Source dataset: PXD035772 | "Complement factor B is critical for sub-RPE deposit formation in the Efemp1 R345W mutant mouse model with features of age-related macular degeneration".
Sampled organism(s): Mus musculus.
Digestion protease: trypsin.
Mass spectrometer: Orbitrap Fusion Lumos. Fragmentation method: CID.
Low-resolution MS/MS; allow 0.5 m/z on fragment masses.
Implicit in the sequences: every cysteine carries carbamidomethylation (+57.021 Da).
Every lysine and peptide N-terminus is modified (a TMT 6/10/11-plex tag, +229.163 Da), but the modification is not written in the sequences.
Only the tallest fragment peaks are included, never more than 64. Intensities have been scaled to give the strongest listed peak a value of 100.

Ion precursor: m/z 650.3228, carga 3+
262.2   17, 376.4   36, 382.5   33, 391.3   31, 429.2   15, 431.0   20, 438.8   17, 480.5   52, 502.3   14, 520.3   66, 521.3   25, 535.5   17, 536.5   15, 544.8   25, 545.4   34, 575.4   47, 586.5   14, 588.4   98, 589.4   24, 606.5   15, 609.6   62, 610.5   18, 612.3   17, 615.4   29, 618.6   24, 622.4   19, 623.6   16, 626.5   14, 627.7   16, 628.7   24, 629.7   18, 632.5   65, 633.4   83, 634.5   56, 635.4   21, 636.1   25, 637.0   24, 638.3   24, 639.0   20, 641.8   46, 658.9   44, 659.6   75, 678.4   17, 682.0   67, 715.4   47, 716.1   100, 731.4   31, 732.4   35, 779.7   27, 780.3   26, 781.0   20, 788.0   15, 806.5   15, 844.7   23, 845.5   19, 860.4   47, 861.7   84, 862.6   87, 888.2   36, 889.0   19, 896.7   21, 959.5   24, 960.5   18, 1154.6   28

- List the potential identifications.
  {"SDEAVEVEEVIEESR": "99%"}

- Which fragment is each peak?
  - 262.2: y_2
- 391.3: y_3
- 520.3: y_4
- 633.4: y_5
- 732.4: y_6
- 545.4: y_9++
- 659.6: y_11++
- 632.5: b_4
- 731.4: b_5
- 860.4: b_6
- 959.5: b_7
- 480.5: b_7++
- 544.8: b_8++
- 658.9: b_10++
- 715.4: b_11++
- 844.7: b_13++
- 888.2: b_14++
- 609.6: b_9++ or y_10++
- 615.4: y_5-H2O or b_4-NH3
- 521.3: y_4 13C
- 960.5: b_7 13C